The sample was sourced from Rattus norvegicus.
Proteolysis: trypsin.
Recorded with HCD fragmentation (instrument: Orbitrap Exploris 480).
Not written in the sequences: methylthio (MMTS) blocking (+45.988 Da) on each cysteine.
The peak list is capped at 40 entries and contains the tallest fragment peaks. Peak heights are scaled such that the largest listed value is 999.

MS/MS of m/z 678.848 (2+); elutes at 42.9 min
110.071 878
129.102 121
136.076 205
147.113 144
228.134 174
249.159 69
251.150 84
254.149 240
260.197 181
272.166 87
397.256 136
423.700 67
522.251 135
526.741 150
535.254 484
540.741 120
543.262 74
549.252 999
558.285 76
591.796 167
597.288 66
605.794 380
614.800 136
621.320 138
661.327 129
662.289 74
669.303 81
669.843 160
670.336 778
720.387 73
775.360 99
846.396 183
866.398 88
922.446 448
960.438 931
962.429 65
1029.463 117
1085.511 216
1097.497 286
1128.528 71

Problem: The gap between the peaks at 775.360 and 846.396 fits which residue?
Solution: For a gap of 71.036, the match is alanine (A), with residue mass 71.037.

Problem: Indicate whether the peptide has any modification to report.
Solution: No modifications to list.

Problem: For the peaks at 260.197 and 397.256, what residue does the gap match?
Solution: Peak-to-peak difference 137.059; matches histidine (H), residue mass 137.059.

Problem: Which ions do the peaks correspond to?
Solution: 147.113 -> y1 +K | 260.197 -> y2 +L | 397.256 -> y3 +H | 775.360 -> b6 | 846.396 -> b7 +A | 423.700 -> b7(2+) | 960.438 -> b8 +N | 1097.497 -> b9 +H | 549.252 -> b9(2+) | 605.794 -> b10(2+) +L | 129.102 -> y1-H2O | 535.254 -> y9-H2O(2+) | 591.796 -> y10-H2O(2+) | 540.741 -> b9-NH3(2+) | 669.843 -> precursor-H2O(2+) | 670.336 -> precursor-NH3(2+) | 228.134 -> internal NI | 251.150 -> internal HL | 110.071 -> imm(H)

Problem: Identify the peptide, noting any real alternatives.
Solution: RLCENIANHLK
Posterior probability: 0.99
Next best: none found

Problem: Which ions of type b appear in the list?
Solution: b6, b7, b8, b9 and b10.

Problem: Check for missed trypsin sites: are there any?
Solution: The chain stayed uncut after R1, which makes 1.